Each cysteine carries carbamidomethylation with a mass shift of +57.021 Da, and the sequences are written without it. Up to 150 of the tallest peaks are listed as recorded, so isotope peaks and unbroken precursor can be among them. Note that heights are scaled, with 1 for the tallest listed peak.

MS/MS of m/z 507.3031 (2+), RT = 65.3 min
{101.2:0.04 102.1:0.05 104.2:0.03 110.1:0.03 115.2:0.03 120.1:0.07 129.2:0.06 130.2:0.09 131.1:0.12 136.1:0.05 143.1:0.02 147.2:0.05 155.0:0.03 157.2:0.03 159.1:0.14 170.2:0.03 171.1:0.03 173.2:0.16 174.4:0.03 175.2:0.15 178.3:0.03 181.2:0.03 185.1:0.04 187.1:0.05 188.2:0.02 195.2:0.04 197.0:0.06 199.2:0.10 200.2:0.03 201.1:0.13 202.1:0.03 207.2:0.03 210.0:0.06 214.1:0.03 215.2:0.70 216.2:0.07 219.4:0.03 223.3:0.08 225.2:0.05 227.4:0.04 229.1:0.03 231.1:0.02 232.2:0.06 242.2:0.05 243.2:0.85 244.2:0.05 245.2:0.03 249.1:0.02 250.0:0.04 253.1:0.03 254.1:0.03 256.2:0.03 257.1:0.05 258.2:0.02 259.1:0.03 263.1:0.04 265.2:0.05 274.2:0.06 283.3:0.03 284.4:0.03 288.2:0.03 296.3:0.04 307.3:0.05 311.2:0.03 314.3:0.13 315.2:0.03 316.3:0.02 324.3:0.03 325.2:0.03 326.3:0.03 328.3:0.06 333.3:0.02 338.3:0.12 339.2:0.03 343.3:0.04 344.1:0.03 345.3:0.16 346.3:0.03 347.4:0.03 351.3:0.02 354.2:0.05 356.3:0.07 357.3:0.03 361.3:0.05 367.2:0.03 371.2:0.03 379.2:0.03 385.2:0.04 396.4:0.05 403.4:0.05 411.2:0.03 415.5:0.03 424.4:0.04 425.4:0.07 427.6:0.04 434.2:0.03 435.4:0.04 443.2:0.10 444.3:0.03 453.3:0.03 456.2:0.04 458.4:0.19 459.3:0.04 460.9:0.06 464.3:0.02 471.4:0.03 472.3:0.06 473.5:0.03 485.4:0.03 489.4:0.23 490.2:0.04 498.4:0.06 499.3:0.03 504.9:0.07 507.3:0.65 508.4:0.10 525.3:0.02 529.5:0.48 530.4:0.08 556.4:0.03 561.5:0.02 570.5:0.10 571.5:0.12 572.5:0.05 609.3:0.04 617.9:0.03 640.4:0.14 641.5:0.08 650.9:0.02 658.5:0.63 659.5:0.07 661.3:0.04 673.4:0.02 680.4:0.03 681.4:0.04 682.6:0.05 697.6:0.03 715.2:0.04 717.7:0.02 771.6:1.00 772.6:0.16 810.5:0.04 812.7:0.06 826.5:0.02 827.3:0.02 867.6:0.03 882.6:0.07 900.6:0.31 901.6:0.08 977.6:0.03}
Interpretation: LEIEAIAVR 0.50; else IEIEAIAVR 0.50
Leucine and isoleucine cannot be told apart here.
Fragment ions (top candidate): y1 at 175.2 | a2 at 215.2 | b2-H2O at 225.2 | b2 at 243.2 | y2 at 274.2 | b3-H2O at 338.3 | y3 at 345.3 | b3 at 356.3 | b3 isotope at 357.3 | y4 at 458.4 | y4 isotope at 459.3 | b4 at 485.4 | y5 at 529.5 | y5 isotope at 530.4 | b5 at 556.4 | y6-H2O at 640.4 | y6 at 658.5 | y6 isotope at 659.5 | y7 at 771.6 | y7 isotope at 772.6 | y8-H2O at 882.6 | y8 at 900.6 | y8 isotope at 901.6

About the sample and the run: Proteolysis was carried out with trypsin. Fragmentation: HCD. The fragment scans are low resolution (about ±0.5 m/z).